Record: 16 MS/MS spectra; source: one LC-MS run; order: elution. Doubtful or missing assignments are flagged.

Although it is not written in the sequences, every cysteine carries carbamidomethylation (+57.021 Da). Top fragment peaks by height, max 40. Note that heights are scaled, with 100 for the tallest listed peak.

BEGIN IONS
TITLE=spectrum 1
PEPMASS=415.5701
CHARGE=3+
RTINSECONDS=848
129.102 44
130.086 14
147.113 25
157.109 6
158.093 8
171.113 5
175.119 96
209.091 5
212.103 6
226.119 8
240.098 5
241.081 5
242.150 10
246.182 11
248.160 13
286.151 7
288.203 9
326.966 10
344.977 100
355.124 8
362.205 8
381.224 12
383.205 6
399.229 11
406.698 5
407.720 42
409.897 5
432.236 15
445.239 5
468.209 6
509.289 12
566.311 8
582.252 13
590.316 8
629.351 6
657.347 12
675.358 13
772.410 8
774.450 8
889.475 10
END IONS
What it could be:
  LNKDTEQIKR (confidence 99%)
Molecular formula: C52H93N17O18; Explained intensity: 27%; Taxon: Dicentrarchus labrax
Annotation: 157.109 is y1-H2O; 158.093 is y1-NH3; 175.119 is y1; 406.698 is b7-NH3^2+; 409.897 is parent-NH3^3+; 445.239 is y7^2+; 509.289 is y8^2+; 566.311 is y9^2+; 774.450 is y6; 889.475 is y7

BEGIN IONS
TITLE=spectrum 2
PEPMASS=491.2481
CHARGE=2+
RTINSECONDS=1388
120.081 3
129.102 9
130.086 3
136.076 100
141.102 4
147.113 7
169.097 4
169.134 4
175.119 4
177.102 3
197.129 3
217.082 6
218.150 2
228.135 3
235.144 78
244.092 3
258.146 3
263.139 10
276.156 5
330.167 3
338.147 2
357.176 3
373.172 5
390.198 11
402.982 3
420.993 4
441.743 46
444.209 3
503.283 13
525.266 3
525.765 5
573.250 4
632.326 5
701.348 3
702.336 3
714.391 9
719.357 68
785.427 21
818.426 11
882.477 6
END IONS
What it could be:
  YVSELNEK (confidence 99%)
Molecular formula: C43H68N10O16; Explained intensity: 73%; Taxon: Dicentrarchus labrax
Annotation: 129.102 is y1-H2O; 130.086 is y1-NH3; 136.076 is Imm-Y; 147.113 is y1; 217.082 is int. SE; 228.135 is int. LN; 235.144 is a2; 244.092 is int. NE; 258.146 is y2-H2O; 263.139 is b2; 276.156 is y2; 330.167 is int. SEL; 357.176 is int. ELN; 373.172 is y3-NH3; 390.198 is y3; 444.209 is int. SELN; 503.283 is y4; 632.326 is y5; 701.348 is y6-H2O; 702.336 is y6-NH3; 719.357 is y6; 818.426 is y7

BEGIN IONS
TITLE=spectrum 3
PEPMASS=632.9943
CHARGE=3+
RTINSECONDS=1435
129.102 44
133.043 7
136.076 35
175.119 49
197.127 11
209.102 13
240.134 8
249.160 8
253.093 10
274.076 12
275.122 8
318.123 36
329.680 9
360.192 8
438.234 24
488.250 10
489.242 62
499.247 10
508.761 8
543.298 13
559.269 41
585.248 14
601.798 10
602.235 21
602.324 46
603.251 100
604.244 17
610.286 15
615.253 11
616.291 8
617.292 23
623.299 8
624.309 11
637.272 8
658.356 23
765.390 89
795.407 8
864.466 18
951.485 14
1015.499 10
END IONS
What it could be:
  EKKEVSGSTSVYLGQER (confidence 90%)
Molecular formula: C80H133N23O30; Explained intensity: 38%; Taxon: Dicentrarchus labrax
Annotation: 136.076 is Imm-Y; 175.119 is y1; 240.134 is b2-H2O; 489.242 is y4; 602.324 is y5; 765.390 is y6; 864.466 is y7; 951.485 is y8; 1015.499 is b10-H2O

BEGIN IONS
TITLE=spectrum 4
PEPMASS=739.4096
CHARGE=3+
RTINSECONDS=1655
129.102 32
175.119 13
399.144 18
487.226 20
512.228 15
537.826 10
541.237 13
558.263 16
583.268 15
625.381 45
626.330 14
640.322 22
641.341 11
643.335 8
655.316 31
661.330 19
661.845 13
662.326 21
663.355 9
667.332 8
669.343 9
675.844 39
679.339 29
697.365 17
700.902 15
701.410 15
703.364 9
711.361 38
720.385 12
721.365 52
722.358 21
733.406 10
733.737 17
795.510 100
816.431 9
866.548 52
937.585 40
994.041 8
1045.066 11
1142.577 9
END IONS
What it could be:
  KTTGGNKEPGATHAAPLSPILR (confidence 90%)
Molecular formula: C96H162N30O30; Explained intensity: 46%
Annotation: 175.119 is y1; 537.826 is y10^2+; 640.322 is b13^2+; 667.332 is b14-NH3^2+; 675.844 is b14^2+; 700.902 is y14^2+; 701.410 is y14^2+ isotope; 711.361 is b15^2+; 733.406 is parent-H2O^3+; 733.737 is parent-NH3^3+; 795.510 is y7; 866.548 is y8; 937.585 is y9; 994.041 is y20^2+; 1142.577 is b12

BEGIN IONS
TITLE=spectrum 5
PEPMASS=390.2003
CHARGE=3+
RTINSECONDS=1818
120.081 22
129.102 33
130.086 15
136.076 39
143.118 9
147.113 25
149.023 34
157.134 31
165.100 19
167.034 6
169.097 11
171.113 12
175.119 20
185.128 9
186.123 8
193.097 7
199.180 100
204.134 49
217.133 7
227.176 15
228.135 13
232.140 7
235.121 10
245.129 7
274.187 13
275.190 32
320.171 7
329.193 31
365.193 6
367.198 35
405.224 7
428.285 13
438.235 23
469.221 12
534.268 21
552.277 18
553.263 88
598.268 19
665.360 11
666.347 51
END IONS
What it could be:
  NIHVFGGDPGR (confidence 90%)
Molecular formula: C51H77N17O15; Explained intensity: 13%; Taxon: Dicentrarchus labrax
Annotation: 120.081 is Imm-F; 165.100 is y3^2+; 175.119 is y1; 228.135 is b2; 232.140 is y2; 329.193 is y3; 365.193 is b3

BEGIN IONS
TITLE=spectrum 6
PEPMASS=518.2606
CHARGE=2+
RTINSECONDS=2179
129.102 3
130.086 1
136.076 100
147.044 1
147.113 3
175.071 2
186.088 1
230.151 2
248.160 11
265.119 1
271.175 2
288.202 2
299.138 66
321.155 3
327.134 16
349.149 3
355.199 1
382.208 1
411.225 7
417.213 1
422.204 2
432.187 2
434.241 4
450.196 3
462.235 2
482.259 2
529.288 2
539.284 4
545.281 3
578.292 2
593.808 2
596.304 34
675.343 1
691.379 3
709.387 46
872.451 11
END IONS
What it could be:
  YYIGGAYTK (confidence 99%)
Molecular formula: C50H70N10O14; Explained intensity: 91%; Taxon: Dicentrarchus labrax
Annotation: 129.102 is y1-H2O; 130.086 is y1-NH3; 136.076 is Imm-Y; 147.113 is y1; 186.088 is int. GGA; 230.151 is y2-H2O; 248.160 is y2; 265.119 is int. YT; 299.138 is a2; 327.134 is b2; 349.149 is int. GGAY; 355.199 is y7^2+; 411.225 is y3; 422.204 is b3-H2O; 482.259 is y4; 539.284 is y5; 578.292 is y6-H2O; 596.304 is y6; 691.379 is y7-H2O; 709.387 is y7; 872.451 is y8

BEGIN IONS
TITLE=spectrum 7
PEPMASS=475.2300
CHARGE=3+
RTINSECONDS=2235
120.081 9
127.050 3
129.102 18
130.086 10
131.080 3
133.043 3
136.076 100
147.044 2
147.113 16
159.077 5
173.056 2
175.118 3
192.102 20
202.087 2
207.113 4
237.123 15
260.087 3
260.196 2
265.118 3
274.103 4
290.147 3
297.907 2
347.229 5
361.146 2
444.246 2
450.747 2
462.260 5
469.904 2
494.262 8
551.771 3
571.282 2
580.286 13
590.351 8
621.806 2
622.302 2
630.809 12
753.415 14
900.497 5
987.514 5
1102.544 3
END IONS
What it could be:
  YTGDSFYKDSLK (confidence 99%)
Molecular formula: C65H94N14O22; Explained intensity: 84%; Taxon: Dicentrarchus labrax
Annotation: 120.081 is Imm-F; 129.102 is y1-H2O; 130.086 is y1-NH3; 131.080 is int. TG-CO; 136.076 is Imm-Y; 147.113 is y1; 159.077 is int. TG; 173.056 is int. GD; 237.123 is a2; 260.087 is int. GDS; 260.196 is y2; 265.118 is b2; 274.103 is int. TGD; 347.229 is y3; 444.246 is y4-H2O; 450.747 is y7^2+; 462.260 is y4; 494.262 is y8^2+; 551.771 is y9^2+; 571.282 is y10-H2O^2+; 580.286 is y10^2+; 590.351 is y5; 621.806 is y11-H2O^2+; 622.302 is y11-NH3^2+; 630.809 is y11^2+; 753.415 is y6; 987.514 is y8; 1102.544 is y9

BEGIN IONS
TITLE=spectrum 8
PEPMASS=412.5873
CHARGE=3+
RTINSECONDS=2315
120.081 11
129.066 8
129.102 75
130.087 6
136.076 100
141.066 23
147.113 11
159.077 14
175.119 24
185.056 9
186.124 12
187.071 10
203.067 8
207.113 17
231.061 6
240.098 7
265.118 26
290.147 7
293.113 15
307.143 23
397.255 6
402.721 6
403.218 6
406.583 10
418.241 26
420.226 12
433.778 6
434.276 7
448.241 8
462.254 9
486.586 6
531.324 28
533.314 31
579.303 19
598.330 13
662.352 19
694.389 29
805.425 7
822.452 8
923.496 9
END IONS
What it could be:
  QQLLDKLHLK (confidence 90%)
Molecular formula: C56H98N16O15; Explained intensity: 20%
Annotation: 129.102 is y1-H2O; 130.087 is y1-NH3; 147.113 is y1; 240.098 is b2-NH3; 397.255 is y3; 406.583 is parent-H2O^3+; 433.778 is y7^2+; 598.330 is b5

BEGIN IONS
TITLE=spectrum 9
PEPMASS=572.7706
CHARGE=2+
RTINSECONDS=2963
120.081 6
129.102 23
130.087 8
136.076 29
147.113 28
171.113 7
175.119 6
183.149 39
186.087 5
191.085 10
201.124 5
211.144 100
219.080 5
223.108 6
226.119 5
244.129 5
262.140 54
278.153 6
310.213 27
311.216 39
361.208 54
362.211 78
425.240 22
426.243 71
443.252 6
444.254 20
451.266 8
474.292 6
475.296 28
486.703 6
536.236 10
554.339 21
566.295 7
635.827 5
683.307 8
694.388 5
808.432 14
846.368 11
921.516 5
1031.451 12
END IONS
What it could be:
  LGQYFEEMK (confidence 99%)
Molecular formula: C52H77N11O16S; Explained intensity: 18%; Taxon: Dicentrarchus labrax
Annotation: 120.081 is Imm-F; 129.102 is y1-H2O; 130.087 is y1-NH3; 136.076 is Imm-Y; 147.113 is y1; 171.113 is b2; 278.153 is y2; 536.236 is y4; 683.307 is y5; 846.368 is y6; 1031.451 is y8
Further peaks fit a co-eluting peptide: M[Oxidation]AEVEGYINKDYLR/3 at m/z 572.95, with 175.119 is y1; 219.080 is b2; 451.266 is y3; 566.295 is y4; 694.388 is y5; 808.432 is y6; 921.516 is y7

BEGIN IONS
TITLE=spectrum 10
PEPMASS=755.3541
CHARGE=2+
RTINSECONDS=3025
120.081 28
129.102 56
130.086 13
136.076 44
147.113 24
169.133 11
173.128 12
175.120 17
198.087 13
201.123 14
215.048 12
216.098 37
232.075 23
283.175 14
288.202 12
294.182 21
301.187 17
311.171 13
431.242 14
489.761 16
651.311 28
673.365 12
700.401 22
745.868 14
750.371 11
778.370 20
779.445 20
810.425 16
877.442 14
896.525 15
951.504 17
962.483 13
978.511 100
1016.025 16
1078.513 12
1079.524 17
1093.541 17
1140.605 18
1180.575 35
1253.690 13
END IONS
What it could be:
  VDDTTTVQVNMMR (confidence 90%)
Molecular formula: C60H104N18O23S2; Explained intensity: 12%; Taxon: Dicentrarchus labrax
Annotation: 175.120 is y1; 778.370 is y6; 877.442 is y7; 1079.524 is y9; 1180.575 is y10

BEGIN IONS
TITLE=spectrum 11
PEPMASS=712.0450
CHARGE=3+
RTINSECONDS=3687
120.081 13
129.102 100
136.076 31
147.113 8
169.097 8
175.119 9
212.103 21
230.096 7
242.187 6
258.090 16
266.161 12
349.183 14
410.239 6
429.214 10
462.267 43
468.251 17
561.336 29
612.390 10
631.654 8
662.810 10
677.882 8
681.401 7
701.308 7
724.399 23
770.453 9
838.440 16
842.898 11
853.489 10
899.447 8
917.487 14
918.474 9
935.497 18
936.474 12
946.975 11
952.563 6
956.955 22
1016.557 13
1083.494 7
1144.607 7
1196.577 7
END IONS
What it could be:
  IKPCIGGVILFHETMYQK (confidence 60%)
  anything else (confidence 40%)
Annotation: 120.081 is Imm-F; 129.102 is y1-H2O; 136.076 is Imm-Y; 147.113 is y1; 242.187 is b2; 631.654 is y16^3+; 724.399 is b13-NH3^2+; 946.975 is y16^2+; 1083.494 is y8; 1196.577 is y9

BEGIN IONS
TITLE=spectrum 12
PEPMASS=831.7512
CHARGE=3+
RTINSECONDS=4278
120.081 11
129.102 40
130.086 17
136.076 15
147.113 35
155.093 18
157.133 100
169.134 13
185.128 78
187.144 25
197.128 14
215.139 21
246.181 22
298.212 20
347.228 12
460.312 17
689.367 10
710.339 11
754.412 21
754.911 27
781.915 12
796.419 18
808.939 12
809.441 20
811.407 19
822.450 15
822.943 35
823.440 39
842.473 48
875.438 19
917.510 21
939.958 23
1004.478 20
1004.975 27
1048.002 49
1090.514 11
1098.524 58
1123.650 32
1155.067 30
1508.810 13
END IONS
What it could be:
  AILTSEEQEDFEAIRGEDITVK (confidence 99%)
Molecular formula: C107H173N27O41; Explained intensity: 66%; Taxon: Dicentrarchus labrax
Annotation: 120.081 is Imm-F; 129.102 is y1-H2O; 130.086 is y1-NH3; 147.113 is y1; 157.133 is a2; 185.128 is b2; 187.144 is int. LT-CO; 197.128 is int. LT-H2O; 215.139 is int. LT; 246.181 is y2; 298.212 is b3; 347.228 is y3; 460.312 is y4; 689.367 is y12^2+; 811.407 is y14^2+; 875.438 is y15^2+; 917.510 is y8; 939.958 is y16^2+; 1004.478 is y17^2+; 1004.975 is y17^2+ isotope; 1048.002 is y18^2+; 1098.524 is y19^2+; 1155.067 is y20^2+

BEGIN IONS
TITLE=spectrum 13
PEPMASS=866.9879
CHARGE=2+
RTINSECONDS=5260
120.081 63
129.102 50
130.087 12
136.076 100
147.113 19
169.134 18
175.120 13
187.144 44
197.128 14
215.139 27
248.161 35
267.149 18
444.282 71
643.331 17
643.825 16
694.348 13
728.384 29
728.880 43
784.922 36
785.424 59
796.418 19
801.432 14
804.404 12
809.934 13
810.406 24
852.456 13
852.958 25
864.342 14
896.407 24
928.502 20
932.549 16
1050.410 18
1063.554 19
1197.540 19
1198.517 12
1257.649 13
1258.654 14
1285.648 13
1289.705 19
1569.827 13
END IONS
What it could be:
  TLETDKIFDLLPVTK (confidence 90%)
Molecular formula: C80H133N17O25; Explained intensity: 44%; Taxon: Dicentrarchus labrax
Annotation: 120.081 is Imm-F; 129.102 is y1-H2O; 130.087 is y1-NH3; 147.113 is y1; 187.144 is a2; 197.128 is b2-H2O; 215.139 is b2; 248.161 is y2; 444.282 is y4; 785.424 is b14-NH3^2+; 801.432 is b7; 932.549 is y8; 1289.705 is b11; 1569.827 is b14-NH3

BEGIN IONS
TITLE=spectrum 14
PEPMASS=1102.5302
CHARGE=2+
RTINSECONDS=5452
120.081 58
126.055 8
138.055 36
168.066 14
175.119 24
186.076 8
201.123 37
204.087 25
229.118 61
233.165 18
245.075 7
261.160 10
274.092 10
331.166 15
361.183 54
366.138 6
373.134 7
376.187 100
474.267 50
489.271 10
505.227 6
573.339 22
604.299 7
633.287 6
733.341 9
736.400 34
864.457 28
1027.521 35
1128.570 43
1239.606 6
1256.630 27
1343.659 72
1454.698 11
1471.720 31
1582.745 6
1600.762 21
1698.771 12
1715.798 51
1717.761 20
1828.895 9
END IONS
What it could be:
  DIFIDEQSQTYQYVLGER (confidence 99%)
Molecular formula: C98H146N24O34; Explained intensity: 85%; Taxon: Dicentrarchus labrax
Annotation: 120.081 is Imm-F; 175.119 is y1; 201.123 is a2; 229.118 is b2; 233.165 is int. IF-CO; 245.075 is int. DE; 261.160 is int. IF; 361.183 is y3; 373.134 is int. DEQ; 376.187 is b3; 474.267 is y4; 489.271 is b4; 505.227 is int. FIDE; 573.339 is y5; 604.299 is b5; 733.341 is b6; 736.400 is y6; 864.457 is y7; 1027.521 is y8; 1128.570 is y9; 1239.606 is y10-NH3; 1256.630 is y10; 1343.659 is y11; 1454.698 is y12-NH3; 1471.720 is y12; 1582.745 is y13-H2O; 1600.762 is y13; 1698.771 is y14-NH3; 1715.798 is y14

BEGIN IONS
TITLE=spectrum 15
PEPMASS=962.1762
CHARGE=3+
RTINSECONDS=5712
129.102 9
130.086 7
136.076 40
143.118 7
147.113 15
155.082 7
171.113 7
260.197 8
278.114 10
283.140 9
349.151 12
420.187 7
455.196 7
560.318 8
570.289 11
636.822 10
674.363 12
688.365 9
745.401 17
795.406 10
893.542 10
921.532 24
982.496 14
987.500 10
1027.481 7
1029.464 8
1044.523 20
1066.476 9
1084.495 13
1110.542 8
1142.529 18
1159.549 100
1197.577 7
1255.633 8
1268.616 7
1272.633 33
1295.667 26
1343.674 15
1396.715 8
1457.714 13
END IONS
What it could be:
  RKVNFYIPPMEITPSDMTYLILSR (confidence 60%)
  anything else (confidence 40%)
Annotation: 136.076 is Imm-Y; 455.196 is int. PPME; 688.365 is b11^2+; 893.542 is a7; 921.532 is b7; 982.496 is y17^2+; 1295.667 is y11; 1396.715 is y12

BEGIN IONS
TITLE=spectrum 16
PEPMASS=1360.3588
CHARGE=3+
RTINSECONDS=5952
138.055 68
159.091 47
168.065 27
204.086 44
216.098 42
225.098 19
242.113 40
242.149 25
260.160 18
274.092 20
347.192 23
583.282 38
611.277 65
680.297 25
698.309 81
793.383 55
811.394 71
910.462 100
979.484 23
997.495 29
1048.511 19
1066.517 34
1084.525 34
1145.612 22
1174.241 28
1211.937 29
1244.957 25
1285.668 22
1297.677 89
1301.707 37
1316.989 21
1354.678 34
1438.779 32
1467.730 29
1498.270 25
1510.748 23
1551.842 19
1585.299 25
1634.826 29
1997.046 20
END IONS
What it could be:
  STAVDHSIVSSPTLDCWLLSAESALHRPLNDFIVSQI (confidence 90%)
Molecular formula: C180H284N48O58S; Explained intensity: 69%; Taxon: Dicentrarchus labrax
Annotation: 159.091 is Imm-W; 216.098 is int. SQ; 225.098 is int. HS; 242.113 is b3-H2O; 242.149 is y2-H2O; 260.160 is y2; 347.192 is y3; 583.282 is a6; 611.277 is b6; 680.297 is b7-H2O; 698.309 is b7; 793.383 is b8-H2O; 811.394 is b8; 910.462 is b9; 979.484 is b10-H2O; 997.495 is b10; 1066.517 is b11-H2O; 1084.525 is b11; 1145.612 is y10; 1354.678 is parent-NH3^3+; 1438.779 is y12; 1467.730 is b27^2+; 1498.270 is y26^2+; 1510.748 is b15; 1585.299 is y28^2+; 1634.826 is y29^2+; 1997.046 is y18

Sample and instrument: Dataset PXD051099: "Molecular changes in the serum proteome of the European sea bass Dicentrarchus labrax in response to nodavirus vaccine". Derived from Dicentrarchus labrax. Experimental condition: material: blood serum. The proteins underwent trypsin digestion. Instrument = Orbitrap Exploris 480.